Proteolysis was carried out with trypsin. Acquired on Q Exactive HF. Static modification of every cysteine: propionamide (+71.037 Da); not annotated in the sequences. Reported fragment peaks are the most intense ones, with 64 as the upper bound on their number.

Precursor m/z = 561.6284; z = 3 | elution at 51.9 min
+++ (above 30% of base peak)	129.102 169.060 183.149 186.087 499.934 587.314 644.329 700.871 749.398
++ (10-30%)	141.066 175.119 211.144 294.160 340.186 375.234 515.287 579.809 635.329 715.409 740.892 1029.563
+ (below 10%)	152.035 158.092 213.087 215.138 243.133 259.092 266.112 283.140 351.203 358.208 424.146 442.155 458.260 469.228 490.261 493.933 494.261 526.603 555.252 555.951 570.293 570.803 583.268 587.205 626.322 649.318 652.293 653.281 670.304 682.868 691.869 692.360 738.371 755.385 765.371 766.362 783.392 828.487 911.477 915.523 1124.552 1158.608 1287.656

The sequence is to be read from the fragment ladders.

The neutral mass calculated from the precursor m/z 561.6284 and charge 3+ is 1681.863 Da.

With water plus a proton (19.018) as the starting point, the y ladder from the C-terminus reads:
y1 175.119: +156.101 = R
y3 375.234: +200.115 = a gap that fits L/I + S, or T + V (order open)
y4 490.261: +115.027 = D
y5 587.314: +97.053 = P
y6 715.409: +128.095 = K
y7 828.487: +113.078 = L/I
y8 915.523: +87.036 = S
y9 1029.563: +114.040 = N
y10 1158.608: +129.045 = E
y11 1287.656: +129.048 = E
What is left from the last y ion to MH+: 395.21 = residues not identified by this step

b series, read from the N-terminus, starting from a proton (1.007):
b2 186.087: +185.080 = a gap that fits A + N, or G + Q (order open)
b3 283.140: +97.053 = P

The complement of y 1287.656 lies 113.08 from b 283.140: L/I

Together the steps give <185.080>PLEENSLKPD<200.115>R, with each open stretch written as its mass. Mass does not tell L from I, so L stands for either.

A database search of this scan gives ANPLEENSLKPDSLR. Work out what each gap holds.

185.080 Da is AN, whose residues add up to 185.080.
200.115 Da is SL, whose residues add up to 200.116.
Peptide mass: 1681.864 Da (calculated).

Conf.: 0.99
Peak identities: [(158.092, "a2"), (169.060, "b2-NH3"), (175.119, "y1"), (183.149, "internal-PL-CO"), (186.087, "b2"), (211.144, "internal-PL"), (213.087, "internal-PD"), (215.138, "internal-LE-CO"), (243.133, "internal-LE"), (259.092, "internal-EE"), (266.112, "b3-NH3"), (283.140, "b3"), (294.160, "y5++"), (340.186, "internal-PLE"), (358.208, "y6++"), (375.234, "y3"), (469.228, "internal-PLEE"), (490.261, "y4"), (499.934, "y13+++"), (515.287, "y9++"), (555.951, "p-NH3+++"), (570.293, "y5-NH3"), (570.803, "y10-H2O++"), (579.809, "y10++"), (583.268, "internal-PLEEN"), (587.314, "y5"), (635.329, "y11-H2O++"), (644.329, "y11++"), (670.304, "internal-PLEENS"), (691.869, "y12-H2O++"), (692.360, "y12-NH3++"), (700.871, "y12++"), (715.409, "y6"), (740.892, "y13-NH3++"), (749.398, "y13++"), (828.487, "y7"), (915.523, "y8"), (1029.563, "y9"), (1158.608, "y10"), (1287.656, "y11")]